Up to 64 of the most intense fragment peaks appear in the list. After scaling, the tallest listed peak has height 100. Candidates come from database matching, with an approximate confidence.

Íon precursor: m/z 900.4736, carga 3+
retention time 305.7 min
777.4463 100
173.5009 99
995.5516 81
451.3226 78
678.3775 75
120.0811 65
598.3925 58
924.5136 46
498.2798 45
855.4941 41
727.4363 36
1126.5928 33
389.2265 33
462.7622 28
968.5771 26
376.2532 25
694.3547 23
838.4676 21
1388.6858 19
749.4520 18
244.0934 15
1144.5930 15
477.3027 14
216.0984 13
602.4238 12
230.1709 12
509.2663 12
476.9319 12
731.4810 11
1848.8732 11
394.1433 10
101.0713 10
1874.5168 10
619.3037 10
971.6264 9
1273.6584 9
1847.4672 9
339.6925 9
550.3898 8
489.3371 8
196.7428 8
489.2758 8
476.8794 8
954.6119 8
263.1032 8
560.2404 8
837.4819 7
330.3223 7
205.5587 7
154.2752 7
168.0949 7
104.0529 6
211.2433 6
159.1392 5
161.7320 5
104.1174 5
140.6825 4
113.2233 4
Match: (tmtpro)-ATSNVFAMFDQSQIQEFK(tmtpro)
Est. probability: 99%
Next best: none
Mods: a TMTpro tag on the N-terminus and a TMTpro tag on K18; Chemical formula: C109[13C]14H189N25[15N]4O36S; Error: +2.5 ppm; Cleavages seen: 14 of 17; Order taken from the database: S3-N4, Q11-Q13
Annotated peaks: Imm-Q (101.0713), Imm-M (104.0529), Imm-F (120.0811), int(QS) (216.0984), int(DQ) (244.0934), int(FD) (263.1032), b1 (376.2532), int(MFD) (394.1433), y1 (451.3226), b2 (477.3027), y2 (598.3925), b4 (678.3775), y3 (727.4363), a5 (749.4520), b5 (777.4463), y4-H2O (837.4819), y4-NH3 (838.4676), y4 (855.4941), b6 (924.5136), y5 (968.5771), b7 (995.5516), b8 (1126.5928), b9 (1273.6584), b10 (1388.6858)

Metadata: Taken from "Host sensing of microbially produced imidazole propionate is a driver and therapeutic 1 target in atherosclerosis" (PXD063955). The sample is from Mus musculus. enzyme=trypsin. MS instrument: Orbitrap Fusion | fragmentation: HCD.